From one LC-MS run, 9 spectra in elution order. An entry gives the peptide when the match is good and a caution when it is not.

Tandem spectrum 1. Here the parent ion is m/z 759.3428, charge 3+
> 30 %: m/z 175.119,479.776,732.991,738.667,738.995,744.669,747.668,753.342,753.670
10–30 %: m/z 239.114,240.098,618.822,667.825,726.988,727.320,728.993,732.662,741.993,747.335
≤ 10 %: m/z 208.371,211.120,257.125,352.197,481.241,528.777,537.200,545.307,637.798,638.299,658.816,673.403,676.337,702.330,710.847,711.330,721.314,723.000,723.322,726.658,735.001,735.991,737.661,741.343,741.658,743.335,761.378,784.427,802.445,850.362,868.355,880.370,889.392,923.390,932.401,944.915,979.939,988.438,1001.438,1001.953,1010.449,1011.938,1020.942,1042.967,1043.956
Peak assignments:
175.119: y1 +R
545.307: y4 +LQE
673.403: y5 +K
802.445: y6 +E
479.776: y7^2 +R
618.822: y9^2 +YD
676.337: y10^2 +D
889.392: y14^2
1010.449: y16^2 +IE
257.125: b2 +QQ
784.427: y6-H2O
528.777: y8-NH3^2
667.825: y10-NH3^2
710.847: y11-H2O^2
761.378: y12-H2O^2
944.915: y15-H2O^2
1001.438: y16-H2O^2
239.114: b2-H2O
240.098: b2-NH3
352.197: b3-H2O
481.241: b4-H2O
753.342: precursor-H2O^3
753.670: precursor-NH3^3
Likeliest peptide: QQIEEATSDYDREKLQER plus a calcium ion in place of two protons (+37.947 Da), site not determined
Confidence in the match: probable, 90%
Alternatives: nothing close

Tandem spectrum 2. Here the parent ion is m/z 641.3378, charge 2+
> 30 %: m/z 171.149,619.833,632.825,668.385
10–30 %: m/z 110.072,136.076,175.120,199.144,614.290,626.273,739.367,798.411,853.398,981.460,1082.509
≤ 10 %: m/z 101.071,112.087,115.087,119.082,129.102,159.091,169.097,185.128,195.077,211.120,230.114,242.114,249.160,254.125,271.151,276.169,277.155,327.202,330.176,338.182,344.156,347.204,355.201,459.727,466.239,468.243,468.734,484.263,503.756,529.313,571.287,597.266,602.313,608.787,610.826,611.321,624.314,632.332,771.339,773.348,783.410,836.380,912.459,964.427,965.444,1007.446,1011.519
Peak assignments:
175.120: y1 +R
276.169: y2 +T
347.204: y3 +A
484.263: y4 +H
668.385: y6 +AL
783.410: y7 +D
912.459: y8 +E
1011.519: y9 +V
271.151: b2 +[+43.0058]-AR
614.290: b5 +VED
798.411: b7 +AL
468.243: b8^2 +H
503.756: b9^2 +A
330.176: y3-NH3
254.125: b2-NH3
597.266: b5-NH3
459.727: b8-NH3^2
632.332: precursor-H2O^2
632.825: precursor-NH3^2
185.128: internal AL
110.072: immonium H
112.087: immonium R-NH3
Likeliest peptide: [+43.0058]-ARVEDALHATR
Confidence in the match: likely, 75%
Alternatives: nothing close

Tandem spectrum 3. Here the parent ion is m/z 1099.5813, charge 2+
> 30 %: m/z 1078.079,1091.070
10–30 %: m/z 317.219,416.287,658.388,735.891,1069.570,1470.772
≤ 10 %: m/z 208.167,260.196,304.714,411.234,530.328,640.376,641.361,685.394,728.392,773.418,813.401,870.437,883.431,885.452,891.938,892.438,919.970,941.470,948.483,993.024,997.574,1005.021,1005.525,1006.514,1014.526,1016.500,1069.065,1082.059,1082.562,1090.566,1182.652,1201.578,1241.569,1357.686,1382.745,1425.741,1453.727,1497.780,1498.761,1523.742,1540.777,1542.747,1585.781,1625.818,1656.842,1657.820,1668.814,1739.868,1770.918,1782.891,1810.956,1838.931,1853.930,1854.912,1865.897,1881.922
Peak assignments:
260.196: y2 +IK
317.219: y3 +G
416.287: y4 +V
530.328: y5 +N
658.388: y6 +Q
773.418: y7 +D
1016.500: y9 +NE
1201.578: y11 +GQ
1357.686: y12 +R
1470.772: y13 +L
735.891: y13^2
1585.781: y14 +D
1656.842: y15 +A
885.452: y16^2 +L
993.024: y18^2 +SK
728.392: b7
997.574: b9 +LR
1182.652: b11 +GQ
1425.741: b13 +NE
1540.777: b14 +D
1668.814: b15 +Q
1782.891: b16 +N
891.938: b16^2
1881.922: b17 +V
941.470: b17^2
641.361: y6-NH3
1453.727: y13-NH3
411.234: b4-H2O
1523.742: b14-NH3
883.431: b16-NH3^2
1090.566: precursor-H2O^2
1091.070: precursor-NH3^2
892.438: b16^2 M+1
Likeliest peptide: [+43.0058]-VASKLADLRGQNEDQNVGIK
Confidence in the match: possible, 55%
Alternatives: VASK[+43.0058]LADLRGQNEDQNVGIK [unlikely, 35%]
Same sequence; the site is what is uncertain.

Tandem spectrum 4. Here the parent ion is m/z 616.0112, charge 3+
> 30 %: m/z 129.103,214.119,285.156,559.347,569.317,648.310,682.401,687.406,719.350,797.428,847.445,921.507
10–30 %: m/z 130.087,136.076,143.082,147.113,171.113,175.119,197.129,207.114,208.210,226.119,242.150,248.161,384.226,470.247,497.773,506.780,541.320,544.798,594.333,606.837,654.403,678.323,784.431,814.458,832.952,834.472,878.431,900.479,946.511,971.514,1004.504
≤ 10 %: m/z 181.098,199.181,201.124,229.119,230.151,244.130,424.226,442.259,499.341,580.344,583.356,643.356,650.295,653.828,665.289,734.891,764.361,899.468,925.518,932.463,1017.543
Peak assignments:
147.113: y1 +K
248.161: y2 +T
559.347: y5 +PTI
687.406: y7 +GA
834.472: y8 +F
921.507: y9 +S
470.247: b4
569.317: b5 +V
682.401: b6 +L
797.428: b7 +D
925.518: b8 +K
506.780: b9^2 +S
129.103: y1-H2O
130.087: y1-NH3
230.151: y2-H2O
497.773: b9-H2O^2
541.320: a5
654.403: a6
226.119: internal GAP
Likeliest peptide: [+43.0058]-GRNVVLDKSFGAPTITK
Confidence in the match: possible, 45%
Alternatives: nothing close

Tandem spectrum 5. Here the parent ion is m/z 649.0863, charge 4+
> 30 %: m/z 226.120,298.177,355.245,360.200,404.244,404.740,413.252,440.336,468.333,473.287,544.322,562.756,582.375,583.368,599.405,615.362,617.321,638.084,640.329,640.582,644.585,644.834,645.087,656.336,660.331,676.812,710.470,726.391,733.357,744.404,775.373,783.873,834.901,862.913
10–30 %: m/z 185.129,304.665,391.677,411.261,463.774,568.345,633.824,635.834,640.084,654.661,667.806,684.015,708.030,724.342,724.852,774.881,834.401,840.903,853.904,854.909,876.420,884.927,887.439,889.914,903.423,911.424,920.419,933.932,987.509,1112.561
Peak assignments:
360.200: y3 +QGR
473.287: y4 +I
544.322: y5 +A
615.362: y6 +A
744.404: y7 +E
562.756: y11^2
676.812: y13^2 +ID
733.357: y14^2 +I
783.873: y15^2 +T
834.401: y16^2 +T
884.927: y17^2 +T
355.245: b3 +RVV
468.333: b4 +I
582.375: b5 +N
710.470: b6 +K
413.252: b7^2 +D
463.774: b8^2 +T
617.321: b17^3
660.331: b18^3 +E
684.015: b19^3 +A
726.391: y7-H2O
667.806: y13-H2O^2
724.342: y14-H2O^2
774.881: y15-H2O^2
775.373: y15-NH3^2
876.420: y17-NH3^2
933.932: y18-NH3^2
404.244: b7-H2O^2
404.740: b7-NH3^2
440.336: a4
644.585: precursor-H2O^4
644.834: precursor-NH3^4
185.129: internal AI
645.087: precursor-NH3^4 M+1
Likeliest peptide: RVVINKDTTTIIDGVGEEAAIQGR with a calcium ion in place of two protons (+37.947 Da); the site is not settled
Confidence in the match: probable, 90%
Alternatives: nothing close

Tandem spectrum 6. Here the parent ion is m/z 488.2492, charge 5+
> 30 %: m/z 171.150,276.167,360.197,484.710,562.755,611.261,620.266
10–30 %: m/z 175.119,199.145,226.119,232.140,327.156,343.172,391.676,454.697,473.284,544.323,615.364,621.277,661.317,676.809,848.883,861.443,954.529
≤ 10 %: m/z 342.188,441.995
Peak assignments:
175.119: y1 +R
232.140: y2 +G
360.197: y3 +Q
473.284: y4 +I
544.323: y5 +A
615.364: y6 +A
391.676: y7^2 +E[+37.9469]
484.710: y9^2 +GE
562.755: y11^2 +GV
620.266: y12^2 +D
676.809: y13^2 +I
199.145: b2 +VV
342.188: y3-H2O
343.172: y3-NH3
611.261: y12-H2O^2
954.529: b9-H2O
171.150: a2
Likeliest peptide: VVINKDTTTIIDGVGEEAAIQGR + a calcium ion in place of two protons (+37.947 Da) (site open)
Confidence in the match: probable, 90%
Alternatives: nothing close

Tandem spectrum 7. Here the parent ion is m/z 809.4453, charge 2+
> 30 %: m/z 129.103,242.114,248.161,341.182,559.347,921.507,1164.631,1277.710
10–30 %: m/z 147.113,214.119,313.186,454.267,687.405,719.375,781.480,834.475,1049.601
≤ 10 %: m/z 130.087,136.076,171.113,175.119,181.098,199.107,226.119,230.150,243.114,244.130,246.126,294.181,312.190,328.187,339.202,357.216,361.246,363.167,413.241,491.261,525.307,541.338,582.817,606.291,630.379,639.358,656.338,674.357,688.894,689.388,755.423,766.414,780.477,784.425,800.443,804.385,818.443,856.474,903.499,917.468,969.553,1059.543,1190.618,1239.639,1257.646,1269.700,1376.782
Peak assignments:
147.113: y1 +K
248.161: y2 +T
361.246: y3 +I
559.347: y5 +PT
630.379: y6 +A
687.405: y7 +G
834.475: y8 +F
921.507: y9 +S
1049.601: y10 +K
525.307: y10^2
1164.631: y11 +D
582.817: y11^2
1277.710: y12 +L
639.358: y12^2
1376.782: y13 +V
688.894: y13^2
242.114: b2 +[+27.9949]-NV
341.182: b3 +V
454.267: b4 +L
784.425: b7 +DKS
1059.543: b10 +FGA
1257.646: b12 +PT
129.103: y1-H2O
130.087: y1-NH3
230.150: y2-H2O
541.338: y5-H2O
903.499: y9-H2O
766.414: b7-H2O
1239.639: b12-H2O
214.119: a2
313.186: a3
800.443: precursor-H2O^2
171.113: internal PT-CO
181.098: internal PT-H2O
199.107: internal PT
226.119: internal GAP
244.130: internal DK
294.181: internal PTI-H2O
312.190: internal PTI
328.187: internal VLD
357.216: internal LDK
363.167: internal SFGA
413.241: internal PTIT
Likeliest peptide: [+27.9949]-NVVLDKSFGAPTITK
Confidence in the match: probable, 90%
Alternatives: nothing close
Modifications: formylation on the N-terminus
Precursor mass error: -0.8 ppm
Share of listed intensity explained: 83%
Order not shown by the fragments: N1-V2, P11-T12

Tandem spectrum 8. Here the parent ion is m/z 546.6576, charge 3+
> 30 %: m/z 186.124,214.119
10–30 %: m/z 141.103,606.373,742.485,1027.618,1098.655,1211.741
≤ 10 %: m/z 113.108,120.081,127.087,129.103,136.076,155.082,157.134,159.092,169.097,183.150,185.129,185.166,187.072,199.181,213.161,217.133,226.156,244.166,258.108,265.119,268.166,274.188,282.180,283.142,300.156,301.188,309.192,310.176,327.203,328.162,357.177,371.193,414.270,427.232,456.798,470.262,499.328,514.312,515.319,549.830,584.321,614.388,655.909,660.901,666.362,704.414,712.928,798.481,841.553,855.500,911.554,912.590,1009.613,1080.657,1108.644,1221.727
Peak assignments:
244.166: y2 +PK
301.188: y3 +G
414.270: y4 +L
515.319: y5 +T
614.388: y6 +V
742.485: y7 +K
841.553: y8 +V
912.590: y9 +A
456.798: y9^2
1027.618: y10 +D
514.312: y10^2
1098.655: y11 +A
549.830: y11^2
1211.741: y12 +L
606.373: y12^2
655.909: y13^2 +V
712.928: y14^2 +N
214.119: b2 +[+57.0215]-GV
328.162: b3 +N
427.232: b4 +V
129.103: y1-H2O
226.156: y2-H2O
1009.613: y10-H2O
704.414: y14-NH3^2
186.124: a2
127.087: internal GP-CO
155.082: internal GP
157.134: internal LA-CO
185.129: internal LA
185.166: internal VL-CO
187.072: internal AD
213.161: internal VL
258.108: internal ADA
268.166: internal LGP
300.156: internal LAD
327.203: internal NVL
357.177: internal ADAV
371.193: internal LADA
Likeliest peptide: [+57.0215]-GVNVLADAVKVTLGPK
Confidence in the match: possible, 60%
Alternatives: nothing close

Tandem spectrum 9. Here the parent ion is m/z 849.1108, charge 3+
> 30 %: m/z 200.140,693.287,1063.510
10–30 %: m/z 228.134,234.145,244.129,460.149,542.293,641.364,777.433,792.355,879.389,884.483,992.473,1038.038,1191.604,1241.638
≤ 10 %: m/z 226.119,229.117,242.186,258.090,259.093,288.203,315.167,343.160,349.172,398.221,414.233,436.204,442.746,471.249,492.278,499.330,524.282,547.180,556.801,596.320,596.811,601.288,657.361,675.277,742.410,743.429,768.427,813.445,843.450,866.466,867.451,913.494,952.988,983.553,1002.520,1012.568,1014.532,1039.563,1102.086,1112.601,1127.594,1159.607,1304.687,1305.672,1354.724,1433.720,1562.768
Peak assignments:
234.145: y2 +SK
349.172: y3 +D
436.204: y4 +S
693.287: y6 +PC[+57.0215]
792.355: y7 +V
879.389: y8 +S
992.473: y9 +L
1063.510: y10 +A
1191.604: y11 +K
1304.687: y12 +L
1433.720: y13 +E
1562.768: y14 +E
952.988: y18^2
1002.520: y19^2 +V
1038.038: y20^2 +A
1102.086: y21^2 +K
1159.607: y22^2 +D
228.134: b2 +[+57.0215]-GI
343.160: b3 +D
542.293: b5 +KA
641.364: b6 +V
742.410: b7 +T
813.445: b8 +A
884.483: b9 +A
442.746: b9^2
983.553: b10 +V
492.278: b10^2
1112.601: b11 +E
556.801: b11^2
1241.638: b12 +E
1354.724: b13 +L
777.433: b15^2 +KA
675.277: y6-H2O
524.282: b5-H2O
398.221: b8-H2O^2
866.466: b9-H2O
867.451: b9-NH3
768.427: b15-H2O^2
200.140: a2
315.167: a3
229.117: internal ID
242.186: internal LK
244.129: internal DK
258.090: internal PC[+57.0215]
259.093: internal EE
414.233: internal DKAV
460.149: internal PC[+57.0215]SD
547.180: internal PC[+57.0215]SDS
Likeliest peptide: [+57.0215]-GIDKAVTAAVEELKALSVPC[+57.0215]SDSK
Confidence in the match: likely, 70%
Alternatives: nothing close

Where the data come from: The proteins had been digested by trypsin. Setup: Q Exactive, HCD.